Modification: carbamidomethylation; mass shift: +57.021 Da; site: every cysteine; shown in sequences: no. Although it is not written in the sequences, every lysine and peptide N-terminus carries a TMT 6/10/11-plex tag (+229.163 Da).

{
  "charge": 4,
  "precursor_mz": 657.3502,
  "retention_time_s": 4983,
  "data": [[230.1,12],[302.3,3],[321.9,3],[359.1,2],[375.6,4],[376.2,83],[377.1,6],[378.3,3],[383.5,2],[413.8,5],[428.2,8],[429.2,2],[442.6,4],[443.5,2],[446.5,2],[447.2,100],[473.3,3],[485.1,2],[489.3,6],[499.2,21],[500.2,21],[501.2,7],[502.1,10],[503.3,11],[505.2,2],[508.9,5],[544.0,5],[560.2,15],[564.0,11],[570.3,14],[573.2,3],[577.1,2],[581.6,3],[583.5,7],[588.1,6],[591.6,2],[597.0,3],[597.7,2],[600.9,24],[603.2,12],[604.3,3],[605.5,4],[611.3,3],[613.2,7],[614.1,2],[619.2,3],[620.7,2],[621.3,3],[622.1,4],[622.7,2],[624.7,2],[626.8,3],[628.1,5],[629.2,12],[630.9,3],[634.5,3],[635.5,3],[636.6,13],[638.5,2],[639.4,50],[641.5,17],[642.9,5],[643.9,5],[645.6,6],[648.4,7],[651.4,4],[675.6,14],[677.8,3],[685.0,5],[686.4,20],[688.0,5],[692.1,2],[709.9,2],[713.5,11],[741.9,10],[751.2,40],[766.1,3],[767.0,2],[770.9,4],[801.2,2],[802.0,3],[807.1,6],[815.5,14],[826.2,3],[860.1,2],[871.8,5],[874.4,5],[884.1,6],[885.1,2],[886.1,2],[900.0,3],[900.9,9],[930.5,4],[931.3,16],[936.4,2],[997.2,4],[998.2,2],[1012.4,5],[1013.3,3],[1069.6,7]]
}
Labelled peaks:
y1 376.2
y11 2+ 751.2
y10 2+ 686.4
b14 2+ 931.3
y12 2+ 815.5
y3 603.2
b7 2+ or y7-H2O 2+ 564.0
b11 2+ or y11-H2O 2+ 741.9
y1 isotope 377.1
y2 489.3
y3 isotope 604.3
Rank 1: YCSMLIEEGGLQHLYNIK
Reliability: confident, 99%
Not ruled out: none
Modified residues: only the fixed ones
Elemental formula: C112[13C]8H190N26[15N]2O33S2
Mass error: +0.6 ppm
Intensity explained: 26%
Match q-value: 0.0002
Protein: Protein zyg-11 homolog B (Zyg11b, Q3UFS0)
Protein positions: 685-702
Neutral mass: 2625.372 Da
Residues whose order the peaks leave open: Y1-I6, G9-L14

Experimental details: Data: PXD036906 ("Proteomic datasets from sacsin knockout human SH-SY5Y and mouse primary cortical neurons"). The sample was obtained from Mus musculus. Lysates acetone precipitated, reduced, alkylated, trypsin digested, TMT labelled and mixed, high pH reversed-phase fractionated into 24 concatenated fractions; nanoLC C18 on Orbitrap Fusion Lumos in SPS-MS3 mode. The peptides result from digestion with trypsin. The fragmentation method was CID. Low-resolution MS/MS; allow 0.5 m/z on fragment masses.